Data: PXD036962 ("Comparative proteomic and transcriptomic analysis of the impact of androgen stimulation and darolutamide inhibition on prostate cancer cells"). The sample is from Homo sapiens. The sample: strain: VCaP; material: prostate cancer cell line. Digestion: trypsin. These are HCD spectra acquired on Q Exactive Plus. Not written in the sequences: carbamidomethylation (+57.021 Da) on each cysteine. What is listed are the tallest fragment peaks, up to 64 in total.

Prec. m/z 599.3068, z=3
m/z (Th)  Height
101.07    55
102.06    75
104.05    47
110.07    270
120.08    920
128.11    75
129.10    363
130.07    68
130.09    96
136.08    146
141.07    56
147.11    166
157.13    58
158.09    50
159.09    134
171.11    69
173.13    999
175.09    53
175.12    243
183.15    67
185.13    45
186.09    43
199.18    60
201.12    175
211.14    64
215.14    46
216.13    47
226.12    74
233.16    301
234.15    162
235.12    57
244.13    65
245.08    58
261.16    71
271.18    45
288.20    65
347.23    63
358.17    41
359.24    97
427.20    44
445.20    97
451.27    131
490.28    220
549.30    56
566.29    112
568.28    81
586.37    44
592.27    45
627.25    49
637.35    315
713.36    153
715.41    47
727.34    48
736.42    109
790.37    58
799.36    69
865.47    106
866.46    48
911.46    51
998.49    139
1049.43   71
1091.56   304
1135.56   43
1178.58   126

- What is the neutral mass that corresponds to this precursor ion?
  First m/z − 1.00728, then × 3: 1794.899 Da.

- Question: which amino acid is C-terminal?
  Arginine, i.e. R.

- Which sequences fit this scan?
  1) IFNDKSPEEVFMAIR [0.99]

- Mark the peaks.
  102.06 = E immonium | 104.05 = M immonium | 120.08 = F immonium | 158.09 = y1-NH3 | 175.12 = y1 | 233.16 = a2 | 261.16 = b2 | 271.18 = y2-NH3 | 288.20 = y2 | 358.17 = b3-NH3 | 359.24 = y3 | 445.20 = int. NDKS | 490.28 = y4 | 637.35 = y5 | 736.42 = y6 | 865.47 = y7 | 1091.56 = y9 | 1178.58 = y10

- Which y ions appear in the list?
  y1, y2, y3, y4, y5, y6, y7, y9 and y10.

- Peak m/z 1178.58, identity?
  You are looking at y10 at m/z 1178.58, which corresponds to the last 10 residues (SPEEVFMAIR), charge 1+.

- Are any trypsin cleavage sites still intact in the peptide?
  The count is 1, after K5.

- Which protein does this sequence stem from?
  Neurofibromin (NF1, P21359), residues 2350 to 2364.